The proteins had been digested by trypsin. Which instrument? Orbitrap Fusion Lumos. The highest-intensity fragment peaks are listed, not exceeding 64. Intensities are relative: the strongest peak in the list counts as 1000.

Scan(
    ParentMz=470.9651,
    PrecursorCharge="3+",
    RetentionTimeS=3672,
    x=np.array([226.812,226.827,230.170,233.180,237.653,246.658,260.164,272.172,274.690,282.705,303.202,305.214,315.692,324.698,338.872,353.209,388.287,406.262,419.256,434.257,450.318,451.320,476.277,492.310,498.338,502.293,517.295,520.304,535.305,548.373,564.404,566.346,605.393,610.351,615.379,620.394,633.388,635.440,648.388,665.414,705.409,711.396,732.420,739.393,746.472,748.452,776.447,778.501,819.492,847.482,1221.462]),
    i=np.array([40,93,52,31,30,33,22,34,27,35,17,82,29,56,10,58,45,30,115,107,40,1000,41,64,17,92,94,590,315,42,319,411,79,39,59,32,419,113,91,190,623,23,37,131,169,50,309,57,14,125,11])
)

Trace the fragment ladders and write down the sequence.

For precursor m/z 470.9651 and charge 3+: neutral mass 1409.873 Da.

y series, read from the C-terminus, beginning at water plus a proton (19.018):
y1 451.320: +432.302 = K(+304.21)
y2 564.404: +113.084 = L/I
y3 635.440: +71.036 = A
Remainder from the last y ion to MH+: 775.44 = an unresolved gap

b series, reading in from the N-terminus, initial value a proton (1.007):
b1 434.257: +433.250 = E with the terminal +304.21
b2 535.305: +101.048 = T
b3 648.388: +113.083 = L/I
b4 705.409: +57.021 = G
b5 776.447: +71.038 = A
b6 847.482: +71.035 = A
The gap from the last b ion to the whole peptide (MH+, less water) is 545.39, which corresponds to a gap consistent with K(+304.21) + L/I

Match: [TMTpro]-ETLGAALK[TMTpro], calculated mass 1409.874 Da. Note that the steps do not separate L from I.

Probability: 99%
Ion assignments: y2^2 = 282.705; intact tag = 305.214; a1 = 406.262; b1 = 434.257; y1 = 451.320; b2-H2O = 517.295; b2 = 535.305; y2 = 564.404; a3 = 620.394; y3 = 635.440; b3 = 648.388; b4 = 705.409; y5-NH3 = 746.472; a5 = 748.452; b5 = 776.447; a6 = 819.492; b6 = 847.482